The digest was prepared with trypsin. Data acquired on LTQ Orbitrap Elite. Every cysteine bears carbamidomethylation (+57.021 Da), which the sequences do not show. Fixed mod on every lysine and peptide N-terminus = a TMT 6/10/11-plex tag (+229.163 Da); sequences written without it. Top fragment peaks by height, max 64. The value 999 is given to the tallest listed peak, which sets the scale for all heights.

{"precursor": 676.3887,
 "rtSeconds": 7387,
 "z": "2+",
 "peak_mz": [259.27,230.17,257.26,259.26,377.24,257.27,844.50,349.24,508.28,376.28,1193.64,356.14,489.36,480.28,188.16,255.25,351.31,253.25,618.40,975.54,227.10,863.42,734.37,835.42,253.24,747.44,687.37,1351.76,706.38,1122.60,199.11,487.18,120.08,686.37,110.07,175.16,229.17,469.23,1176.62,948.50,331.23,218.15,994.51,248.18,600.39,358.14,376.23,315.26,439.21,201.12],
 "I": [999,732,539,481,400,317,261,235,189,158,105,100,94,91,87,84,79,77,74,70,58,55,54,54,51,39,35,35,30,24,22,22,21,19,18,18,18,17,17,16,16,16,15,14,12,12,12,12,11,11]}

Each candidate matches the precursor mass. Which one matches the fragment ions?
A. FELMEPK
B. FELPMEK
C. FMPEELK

(C)

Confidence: very high
Explained peaks:
120.08 → Imm-F
230.17 → cleaved tag
349.24 → a1
356.14 → internal PEE
358.14 → internal MPE
376.28 → y1
377.24 → b1
469.23 → internal PEEL
480.28 → a2
487.18 → internal MPEE
489.36 → y2
508.28 → b2
600.39 → y3-18
618.40 → y3
706.38 → a4
734.37 → b4
747.44 → y4
835.42 → a5
844.50 → y5
863.42 → b5
975.54 → y6
1351.76 → precursor